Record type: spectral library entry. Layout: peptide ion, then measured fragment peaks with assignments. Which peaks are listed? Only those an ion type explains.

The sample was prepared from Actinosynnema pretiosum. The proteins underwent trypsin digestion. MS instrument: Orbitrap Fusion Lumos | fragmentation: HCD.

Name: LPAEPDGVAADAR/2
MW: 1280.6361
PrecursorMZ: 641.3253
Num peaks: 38
102.055 3 immonium E
112.086 5 immonium R-NH3
141.102 18 internal PA-CO
158.092 13 y1-NH3+
169.097 32 internal PA
175.118 33 y1+
183.148 12 a2+
201.085 7 internal AE
211.143 15 b2+
213.086 4 internal PD
228.134 3 internal GVA
229.129 15 y2-NH3+
246.155 100 y2+
258.109 6 internal AAD
264.170 5 b3-H2O+
270.108 12 internal PDG
272.123 4 internal DGV
282.180 8 b3+
298.139 22 internal PAE
329.145 3 internal AADA
344.156 4 y3-NH3+
361.182 3 y3+
369.174 8 internal PDGV
411.220 3 b4+
415.192 3 y4-NH3+
432.216 3 y4+
440.212 6 internal PDGVA
486.229 3 y5-NH3+
503.257 18 y5+
659.345 61 y7+
757.341 3 y8-NH3+
774.374 12 y8+
853.411 3 y9-H2O+
854.403 2 y9-NH3+
871.425 45 y9+
982.462 3 y10-H2O+
1000.460 4 y10+
1071.505 12 y11+
Estimated probability: 0.99